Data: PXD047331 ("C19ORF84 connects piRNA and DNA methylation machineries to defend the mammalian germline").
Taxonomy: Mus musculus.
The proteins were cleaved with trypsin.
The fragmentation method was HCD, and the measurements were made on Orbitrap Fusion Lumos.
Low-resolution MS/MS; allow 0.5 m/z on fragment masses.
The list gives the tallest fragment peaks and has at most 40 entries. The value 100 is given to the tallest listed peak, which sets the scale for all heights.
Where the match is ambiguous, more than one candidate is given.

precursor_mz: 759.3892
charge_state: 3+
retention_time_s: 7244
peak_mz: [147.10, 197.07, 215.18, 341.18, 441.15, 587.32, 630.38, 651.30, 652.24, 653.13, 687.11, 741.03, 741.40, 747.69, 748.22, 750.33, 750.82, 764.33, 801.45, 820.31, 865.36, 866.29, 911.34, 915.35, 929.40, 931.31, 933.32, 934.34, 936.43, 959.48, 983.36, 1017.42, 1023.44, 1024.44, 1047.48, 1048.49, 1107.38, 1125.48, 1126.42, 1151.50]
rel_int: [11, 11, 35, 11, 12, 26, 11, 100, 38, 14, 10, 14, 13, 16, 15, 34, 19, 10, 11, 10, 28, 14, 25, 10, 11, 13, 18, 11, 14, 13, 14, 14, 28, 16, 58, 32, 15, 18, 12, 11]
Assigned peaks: 651.30 [y5]; 652.24 [y5 M+1]; 215.18 [a2]; 1023.44 [y9]; 865.36 [y7]; 911.34 [b8-H2O]; 1125.48 [b10]; 1024.44 [y9 M+1]; 1017.42 [y18++]; 866.29 [y7 M+1]; 936.43 [y8]; 441.15 [y3]; 1126.42 [b10 M+1]; 341.18 [b6++]; 1151.50 [y10]; 147.10 [y1]; 929.40 [b8]; 915.35 [y16++]; 764.33 [y6]
Sequence: ELGFPHM(ox)TPVQSATIPLFM(ox)K
ID confidence: very strong
Modified residues: oxidation on M7 and oxidation on M19
Formula: C104H162N24O29S2
Error: +3.4 ppm
Cleavages seen: 12 of 19
Protein match: ATP-dependent RNA helicase DDX55 (Ddx55, Q6ZPL9)
Protein positions: 26-45
Protein's organism: Mus musculus
Neutral mass: 2275.146 Da